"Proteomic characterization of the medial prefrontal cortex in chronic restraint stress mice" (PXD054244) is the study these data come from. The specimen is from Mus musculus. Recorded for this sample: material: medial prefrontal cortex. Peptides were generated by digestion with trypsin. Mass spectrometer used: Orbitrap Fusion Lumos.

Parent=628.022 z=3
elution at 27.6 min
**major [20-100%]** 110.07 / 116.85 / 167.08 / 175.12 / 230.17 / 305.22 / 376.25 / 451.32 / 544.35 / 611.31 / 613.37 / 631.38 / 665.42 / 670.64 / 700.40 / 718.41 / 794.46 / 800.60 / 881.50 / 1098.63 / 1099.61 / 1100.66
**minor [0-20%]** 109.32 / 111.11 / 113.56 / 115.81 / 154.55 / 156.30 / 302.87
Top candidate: [TMTpro]-APASSPSVSEDVK[TMTpro] - near certain, 99%
Mods: a TMTpro tag on the N-terminus and a TMTpro tag on K13 | Formula: C69[13C]14H138N16[15N]4O28 | Calculated monoisotopic mass: 1881.0341 Da | Cleavages seen: 8 of 12 | Source protein: Solute carrier family 4 (anion exchanger), member 1, adaptor protein (Slc4a1ap, E9PX68) | Observed mass: 1881.044 Da | Order not shown by the fragments: P2-A3, P6-V8, D11-V12
Assignments:
y1	451.32
b1	376.25
b5	718.41
tag ion	305.22
y3	665.42
b3	544.35
b4	631.38
b5-H2O	700.40
y5	881.50
y4	794.46
b4-H2O	613.37